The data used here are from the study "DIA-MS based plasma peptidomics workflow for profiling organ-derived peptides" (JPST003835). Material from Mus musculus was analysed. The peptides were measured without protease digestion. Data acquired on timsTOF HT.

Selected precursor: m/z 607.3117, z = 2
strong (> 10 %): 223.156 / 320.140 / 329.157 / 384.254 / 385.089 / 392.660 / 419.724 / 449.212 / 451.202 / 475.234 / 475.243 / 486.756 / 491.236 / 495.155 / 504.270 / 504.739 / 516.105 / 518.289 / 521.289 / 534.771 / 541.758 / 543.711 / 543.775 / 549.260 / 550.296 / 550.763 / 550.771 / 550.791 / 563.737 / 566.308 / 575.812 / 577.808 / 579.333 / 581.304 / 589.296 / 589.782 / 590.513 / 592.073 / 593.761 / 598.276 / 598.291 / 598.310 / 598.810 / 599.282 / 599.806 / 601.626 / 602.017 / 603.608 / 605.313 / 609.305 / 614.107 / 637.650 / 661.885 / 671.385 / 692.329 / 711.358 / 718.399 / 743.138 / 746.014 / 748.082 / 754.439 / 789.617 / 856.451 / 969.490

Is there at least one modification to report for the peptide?
No, none.

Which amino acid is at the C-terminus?
Residue: leucine or isoleucine (L/I).

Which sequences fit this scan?
* DKDHLTKEDL - 98%

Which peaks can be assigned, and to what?
504.270 (y4), 605.313 (y5), 718.399 (y6), 609.305 (b5), 419.724 (b7++), 541.758 (b9++), 692.329 (b6-H2O), 475.243 (b8-H2O++), 581.304 (a5), 598.310 (precursor-H2O++), 598.810 (precursor-H2O++ iso1)

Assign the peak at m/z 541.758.
m/z 541.758 is identified as b9++, representing the first 9 residues (DKDHLTKED), charge 2+.

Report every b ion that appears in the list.
b5, b7 and b9.

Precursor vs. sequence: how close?
The m/z should be 607.3066 in theory, so the error is +8.4 ppm.